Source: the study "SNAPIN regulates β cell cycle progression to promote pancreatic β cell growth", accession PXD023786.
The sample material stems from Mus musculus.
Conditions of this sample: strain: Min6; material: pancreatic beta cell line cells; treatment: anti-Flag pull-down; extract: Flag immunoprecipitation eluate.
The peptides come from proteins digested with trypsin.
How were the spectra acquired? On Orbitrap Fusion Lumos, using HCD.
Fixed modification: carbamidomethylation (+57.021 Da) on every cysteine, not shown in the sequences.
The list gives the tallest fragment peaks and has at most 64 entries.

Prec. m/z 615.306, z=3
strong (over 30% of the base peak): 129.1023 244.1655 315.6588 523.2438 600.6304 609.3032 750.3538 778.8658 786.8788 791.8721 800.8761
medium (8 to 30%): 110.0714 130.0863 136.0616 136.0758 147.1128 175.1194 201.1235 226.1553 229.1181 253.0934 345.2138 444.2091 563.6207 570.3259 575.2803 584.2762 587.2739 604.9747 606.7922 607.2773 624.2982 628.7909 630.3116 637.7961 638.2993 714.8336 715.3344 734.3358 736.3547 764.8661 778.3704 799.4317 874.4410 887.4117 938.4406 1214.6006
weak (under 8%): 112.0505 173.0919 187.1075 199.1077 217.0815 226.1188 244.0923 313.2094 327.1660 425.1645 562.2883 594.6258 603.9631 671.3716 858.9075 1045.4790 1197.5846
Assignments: 147.1128 = y1+; 244.1655 = y2+; 345.2138 = y3+; 570.3259 = y6+; 671.3716 = y7+; 799.4317 = y8+; 1214.6006 = y12+; 313.2094 = b2+; 630.3116 = b4+; 315.6588 = b4++; 1045.4790 = b8+; 523.2438 = b8++; 587.2739 = b9++; 637.7961 = b10++; 714.8336 = b12++; 750.3538 = b13++; 800.8761 = b14++; 129.1023 = y1-H2O+; 130.0863 = y1-NH3+; 226.1553 = y2-H2O+; 1197.5846 = y12-NH3+; 628.7909 = b10-H2O++; 791.8721 = b14-H2O++; 609.3032 = p-H2O+++; 173.0919 = TA internal; 199.1077 = TP internal; 226.1188 = PGA internal; 244.0923 = DQ internal; 327.1660 = QTP internal; 638.2993 = b10++ 13C; 715.3344 = b12++ 13C
Candidate: RRW[Oxidation]DQTADQTPGATPK
Posterior probability: 0.70